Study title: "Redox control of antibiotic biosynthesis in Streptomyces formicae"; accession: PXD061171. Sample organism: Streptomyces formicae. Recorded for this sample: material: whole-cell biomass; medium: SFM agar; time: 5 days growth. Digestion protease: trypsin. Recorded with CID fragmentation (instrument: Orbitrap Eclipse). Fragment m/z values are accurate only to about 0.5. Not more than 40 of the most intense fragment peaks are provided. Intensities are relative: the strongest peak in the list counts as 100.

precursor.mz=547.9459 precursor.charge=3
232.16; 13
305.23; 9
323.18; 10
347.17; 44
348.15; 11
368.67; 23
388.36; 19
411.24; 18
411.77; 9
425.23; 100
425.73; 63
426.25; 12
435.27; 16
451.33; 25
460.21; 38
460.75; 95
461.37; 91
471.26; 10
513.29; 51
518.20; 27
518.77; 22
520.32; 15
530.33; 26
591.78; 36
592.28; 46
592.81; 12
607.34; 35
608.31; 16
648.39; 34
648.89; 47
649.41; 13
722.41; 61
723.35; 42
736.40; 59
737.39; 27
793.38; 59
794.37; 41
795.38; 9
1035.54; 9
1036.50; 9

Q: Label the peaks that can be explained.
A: y2 at 232.16, y3 at 347.17, y4 at 460.21, y6 at 722.41, y7 at 793.38, b4 at 736.40, b4++ at 368.67, b6++ at 460.75, b8++ at 592.28, b9++ at 648.39, y7-H2O++ at 388.36, y9++ or b7++ at 518.20, y5 or b3 at 607.34, y9 or b7 at 1035.54, b4 iso1 at 737.39

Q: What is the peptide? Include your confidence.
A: (+304.21)-AAC(+57.02)EIADFLDGR
Match confidence: 99%

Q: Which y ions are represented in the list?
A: y2, y3, y4, y6 and y7.